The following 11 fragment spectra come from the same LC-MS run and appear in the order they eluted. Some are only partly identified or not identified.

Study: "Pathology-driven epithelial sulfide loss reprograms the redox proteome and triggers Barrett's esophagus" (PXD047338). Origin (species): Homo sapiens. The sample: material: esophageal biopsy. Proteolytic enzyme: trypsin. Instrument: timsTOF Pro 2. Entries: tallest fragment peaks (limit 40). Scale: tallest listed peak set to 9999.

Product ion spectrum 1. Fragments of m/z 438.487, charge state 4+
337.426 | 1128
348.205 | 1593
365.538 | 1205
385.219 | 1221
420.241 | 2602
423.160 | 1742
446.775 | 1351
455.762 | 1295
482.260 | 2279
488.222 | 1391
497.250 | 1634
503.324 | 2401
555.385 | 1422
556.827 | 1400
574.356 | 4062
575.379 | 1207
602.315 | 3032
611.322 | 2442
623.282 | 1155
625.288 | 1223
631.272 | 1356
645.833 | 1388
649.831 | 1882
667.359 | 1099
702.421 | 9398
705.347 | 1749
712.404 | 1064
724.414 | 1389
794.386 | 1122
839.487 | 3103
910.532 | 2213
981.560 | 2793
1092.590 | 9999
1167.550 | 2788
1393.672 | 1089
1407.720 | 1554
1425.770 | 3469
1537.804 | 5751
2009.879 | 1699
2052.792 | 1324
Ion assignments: 503.324 y4, 574.356 y5 +A, 702.421 y6 +Q, 839.487 y7 +H, 420.241 y7(2+), 910.532 y8 +A, 455.762 y8(2+), 981.560 y9 +A, 385.219 b4, 1092.590 y10-17, 611.322 y11-17(2+), 625.288 b6-17, 794.386 b15-17(2+)
Call: GKAQQEQAAHQASLRK
Posterior probability: 0.90

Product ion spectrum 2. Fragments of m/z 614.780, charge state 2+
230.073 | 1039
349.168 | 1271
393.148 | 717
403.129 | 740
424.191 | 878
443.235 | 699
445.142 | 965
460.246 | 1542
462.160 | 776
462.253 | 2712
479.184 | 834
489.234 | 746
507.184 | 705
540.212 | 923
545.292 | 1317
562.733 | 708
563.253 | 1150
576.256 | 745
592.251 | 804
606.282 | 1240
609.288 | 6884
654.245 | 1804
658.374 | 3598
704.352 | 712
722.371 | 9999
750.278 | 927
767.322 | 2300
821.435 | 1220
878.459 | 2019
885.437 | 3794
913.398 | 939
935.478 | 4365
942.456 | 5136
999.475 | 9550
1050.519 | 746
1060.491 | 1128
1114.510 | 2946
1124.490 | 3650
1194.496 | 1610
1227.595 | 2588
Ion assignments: 349.168 y3 +DSK, 462.253 y4 +I, 609.288 y5 +M(ox), 722.371 y6 +L, 885.437 y7 +Y, 942.456 y8 +G, 999.475 y9 +G, 1114.510 y10 +D, 230.073 b2 +ND, 507.184 b5 +GGY, 545.292 y5-64, 592.251 y5-17, 658.374 y6-64, 704.352 y6-18, 821.435 y7-64, 878.459 y8-64, 935.478 y9-64, 750.278 b7-17, 479.184 a5, 424.191 YLM(ox) internal, 489.234 LM(ox)ID internal
Call: NDGGYLM(ox)IDSK
Posterior probability: 0.99

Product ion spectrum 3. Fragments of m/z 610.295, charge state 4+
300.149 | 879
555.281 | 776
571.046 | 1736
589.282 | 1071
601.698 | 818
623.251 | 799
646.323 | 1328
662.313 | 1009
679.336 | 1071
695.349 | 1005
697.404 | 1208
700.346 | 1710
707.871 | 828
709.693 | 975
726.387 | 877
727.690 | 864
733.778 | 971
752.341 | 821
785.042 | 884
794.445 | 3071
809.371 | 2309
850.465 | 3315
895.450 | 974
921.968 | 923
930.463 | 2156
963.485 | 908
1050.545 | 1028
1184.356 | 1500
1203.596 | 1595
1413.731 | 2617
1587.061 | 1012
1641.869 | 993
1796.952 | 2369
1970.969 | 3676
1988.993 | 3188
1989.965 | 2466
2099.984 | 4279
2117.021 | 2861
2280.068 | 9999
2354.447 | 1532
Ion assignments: 697.404 y6, 794.445 y7 +P, 1413.731 y12, 1641.869 y14 +DI, 930.463 y16(2+) +AM(ox), 1988.993 y17 +E, 2117.021 y18 +Q, 2280.068 y19 +Y, 921.968 y16-17(2+), 1970.969 y17-18, 2099.984 y18-17
Call: SAYQEAM(ox)DISKKEM(ox)PPTNPIR
Posterior probability: 0.90

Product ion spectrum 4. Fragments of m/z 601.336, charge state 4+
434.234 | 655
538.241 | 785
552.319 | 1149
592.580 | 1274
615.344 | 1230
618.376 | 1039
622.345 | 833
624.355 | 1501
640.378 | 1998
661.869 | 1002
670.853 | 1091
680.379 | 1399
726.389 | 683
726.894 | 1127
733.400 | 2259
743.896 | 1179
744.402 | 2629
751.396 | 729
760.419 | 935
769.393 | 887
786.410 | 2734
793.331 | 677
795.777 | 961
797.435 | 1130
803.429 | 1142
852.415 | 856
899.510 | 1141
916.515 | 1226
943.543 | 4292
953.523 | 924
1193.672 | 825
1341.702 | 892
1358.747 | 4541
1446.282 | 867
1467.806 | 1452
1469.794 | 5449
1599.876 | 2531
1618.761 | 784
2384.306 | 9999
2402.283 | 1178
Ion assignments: 618.376 y5, 733.400 y6 +D, 943.543 y8 +PL, 615.344 y11(2+) +TGK, 1358.747 y12 +E, 743.896 y13(2+) +Q, 1599.876 y14 +L, 640.378 b6, 803.429 b7 +Y, 916.515 b8 +L, 1341.702 y12-17, 1469.794 y13-17, 552.319 b5-17, 786.410 b7-17, 899.510 b8-17, 434.234 KAAY internal
Call: QQIKAAYLQETGKPLDETLKK
Posterior probability: 0.90

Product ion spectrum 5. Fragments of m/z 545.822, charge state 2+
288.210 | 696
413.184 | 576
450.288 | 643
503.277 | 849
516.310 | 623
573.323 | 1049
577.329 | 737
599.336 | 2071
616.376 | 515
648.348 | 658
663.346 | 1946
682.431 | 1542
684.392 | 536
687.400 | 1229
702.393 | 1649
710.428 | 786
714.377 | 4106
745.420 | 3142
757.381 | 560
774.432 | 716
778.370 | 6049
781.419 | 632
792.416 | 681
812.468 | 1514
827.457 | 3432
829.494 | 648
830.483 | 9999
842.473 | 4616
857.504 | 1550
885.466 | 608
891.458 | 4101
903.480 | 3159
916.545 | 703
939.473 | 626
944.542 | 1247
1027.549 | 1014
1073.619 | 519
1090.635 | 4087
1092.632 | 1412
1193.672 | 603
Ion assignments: 577.329 y5, 830.483 y7 +PR, 710.428 b6, 857.504 b7 +F, 944.542 b8 +S, 812.468 y7-18, 682.431 a6, 1090.635 p
Call: FLPRPVFSK
Posterior probability: 0.98
Another precursor seems to contribute: AEIDM(ox)LDIR (2+), giving 516.310 y4, 663.346 y5, 778.370 y6, 891.458 y7

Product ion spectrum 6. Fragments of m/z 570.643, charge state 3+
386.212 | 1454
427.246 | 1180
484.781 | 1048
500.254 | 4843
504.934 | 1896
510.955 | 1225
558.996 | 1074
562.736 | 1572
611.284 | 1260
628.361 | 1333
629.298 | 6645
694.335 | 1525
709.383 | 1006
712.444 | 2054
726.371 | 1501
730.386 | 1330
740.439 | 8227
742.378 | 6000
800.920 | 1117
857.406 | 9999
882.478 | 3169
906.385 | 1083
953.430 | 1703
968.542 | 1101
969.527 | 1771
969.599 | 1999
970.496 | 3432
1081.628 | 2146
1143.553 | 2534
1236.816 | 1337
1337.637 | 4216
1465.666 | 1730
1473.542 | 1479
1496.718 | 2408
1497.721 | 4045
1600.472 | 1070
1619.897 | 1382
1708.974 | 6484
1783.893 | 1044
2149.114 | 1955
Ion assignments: 386.212 y3 +PNR, 500.254 y4 +N, 629.298 y5 +E, 742.378 y6 +I, 857.406 y7 +D, 970.496 y8 +I, 740.439 b7, 968.542 b9 +ID, 484.781 b9(2+), 1081.628 b10 +I, 611.284 y5-18, 712.444 a7
Call: RKGVEGLIDIENPNR
Posterior probability: 0.90

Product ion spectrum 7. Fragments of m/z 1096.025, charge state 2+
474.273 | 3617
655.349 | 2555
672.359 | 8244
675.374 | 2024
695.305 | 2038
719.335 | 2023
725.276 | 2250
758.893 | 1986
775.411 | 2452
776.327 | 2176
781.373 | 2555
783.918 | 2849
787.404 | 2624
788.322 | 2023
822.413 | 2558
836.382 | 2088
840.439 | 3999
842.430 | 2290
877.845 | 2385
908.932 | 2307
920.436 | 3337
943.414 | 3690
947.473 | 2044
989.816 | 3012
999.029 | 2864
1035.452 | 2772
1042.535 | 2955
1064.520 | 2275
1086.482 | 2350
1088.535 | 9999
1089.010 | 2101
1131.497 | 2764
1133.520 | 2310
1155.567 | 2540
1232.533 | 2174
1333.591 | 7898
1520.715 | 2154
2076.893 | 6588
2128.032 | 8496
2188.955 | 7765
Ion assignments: 943.414 y7, 1131.497 y9 +ST, 1232.533 y10 +T, 1333.591 y11 +T, 672.359 b6, 840.439 b8-18, 1042.535 b10-18
Call: TLSEQLSVTTSTYTM(ox)EVER
Posterior probability: 0.90

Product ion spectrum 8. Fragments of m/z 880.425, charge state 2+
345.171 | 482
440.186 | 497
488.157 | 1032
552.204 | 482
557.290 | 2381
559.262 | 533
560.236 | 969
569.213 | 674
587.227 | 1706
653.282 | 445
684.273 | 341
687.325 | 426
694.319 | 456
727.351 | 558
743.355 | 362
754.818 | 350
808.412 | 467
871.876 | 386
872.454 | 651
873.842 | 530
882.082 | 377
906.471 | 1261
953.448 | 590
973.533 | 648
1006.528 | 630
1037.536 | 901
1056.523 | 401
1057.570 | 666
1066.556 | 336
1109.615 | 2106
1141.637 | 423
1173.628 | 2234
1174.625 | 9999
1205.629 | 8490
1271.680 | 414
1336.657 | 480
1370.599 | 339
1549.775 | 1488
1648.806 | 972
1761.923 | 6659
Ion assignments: 694.319 y6, 906.471 y8 +VI, 1173.628 y11 +PAV, 488.157 b5, 587.227 b6 +V, 684.273 b7 +P, 953.448 b10 +AVV, 1066.556 b11 +I, 569.213 b6-18
Call: GDEEGVPAVVIDM(ox)SGLR
Posterior probability: 0.90

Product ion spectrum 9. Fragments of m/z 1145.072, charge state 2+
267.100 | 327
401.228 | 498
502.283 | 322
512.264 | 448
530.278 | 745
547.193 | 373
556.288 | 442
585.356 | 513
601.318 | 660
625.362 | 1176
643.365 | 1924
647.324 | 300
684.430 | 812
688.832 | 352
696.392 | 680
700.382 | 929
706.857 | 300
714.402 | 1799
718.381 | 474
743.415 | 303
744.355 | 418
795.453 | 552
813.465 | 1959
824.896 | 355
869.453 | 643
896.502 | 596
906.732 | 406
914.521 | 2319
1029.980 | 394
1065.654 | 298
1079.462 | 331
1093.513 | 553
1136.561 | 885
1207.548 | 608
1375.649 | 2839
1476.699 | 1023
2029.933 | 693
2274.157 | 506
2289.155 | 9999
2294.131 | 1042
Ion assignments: 647.324 y6, 718.381 y7 +A, 1093.513 y10 +M(ox)DL, 1207.548 y11 +N, 1375.649 y13 +PA, 1476.699 y14 +T, 530.278 b5, 643.365 b6 +L, 714.402 b7 +A, 813.465 b8 +V, 914.521 b9 +T, 512.264 b5-18, 625.362 b6-18, 696.392 b7-18, 795.453 b8-18, 896.502 b9-18, 502.283 a5, 1136.561 p-17(2+), 2289.155 p
Call: ESSLILAVTPANM(ox)DLANSDALK
Posterior probability: 0.90

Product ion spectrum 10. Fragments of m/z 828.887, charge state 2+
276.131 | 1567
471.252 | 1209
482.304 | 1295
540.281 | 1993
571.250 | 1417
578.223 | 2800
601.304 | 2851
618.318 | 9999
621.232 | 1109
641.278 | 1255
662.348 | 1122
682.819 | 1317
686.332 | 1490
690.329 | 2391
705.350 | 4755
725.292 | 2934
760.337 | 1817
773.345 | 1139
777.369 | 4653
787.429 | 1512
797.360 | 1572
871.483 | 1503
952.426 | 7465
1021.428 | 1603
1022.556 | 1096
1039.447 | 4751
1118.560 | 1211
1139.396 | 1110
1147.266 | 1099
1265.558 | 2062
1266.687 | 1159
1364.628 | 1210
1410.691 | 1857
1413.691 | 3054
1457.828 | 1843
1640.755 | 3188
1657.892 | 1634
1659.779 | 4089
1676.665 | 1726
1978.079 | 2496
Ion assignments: 618.318 y6, 705.350 y7 +S, 578.223 b5, 725.292 b6 +F, 952.426 b8 +NI, 1039.447 b9 +S, 276.131 y2-18, 1021.428 b9-18
Call: FDPAM(ox)FNISPGAVQF
Posterior probability: 0.90

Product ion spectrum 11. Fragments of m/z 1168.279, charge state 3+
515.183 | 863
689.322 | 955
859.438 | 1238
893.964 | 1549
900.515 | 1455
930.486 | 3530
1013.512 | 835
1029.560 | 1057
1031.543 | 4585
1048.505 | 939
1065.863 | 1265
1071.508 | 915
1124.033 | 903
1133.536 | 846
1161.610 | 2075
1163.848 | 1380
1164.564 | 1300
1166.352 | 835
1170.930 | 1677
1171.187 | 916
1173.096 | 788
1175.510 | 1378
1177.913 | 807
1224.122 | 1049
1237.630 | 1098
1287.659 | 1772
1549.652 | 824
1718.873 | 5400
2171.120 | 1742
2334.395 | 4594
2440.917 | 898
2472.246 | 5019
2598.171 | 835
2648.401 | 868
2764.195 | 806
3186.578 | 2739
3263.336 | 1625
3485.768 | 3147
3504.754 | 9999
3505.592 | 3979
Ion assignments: 900.515 y8, 1029.560 y9 +E, 859.438 y16(2+), 2171.120 y21, 2472.246 y24 +PGF, 930.486 b9, 1031.543 b10 +T, 1013.512 b10-18
Call: LTPSVTPAYTPGFPSGLVPNFSSGVEPNSLQTLK
Posterior probability: 0.60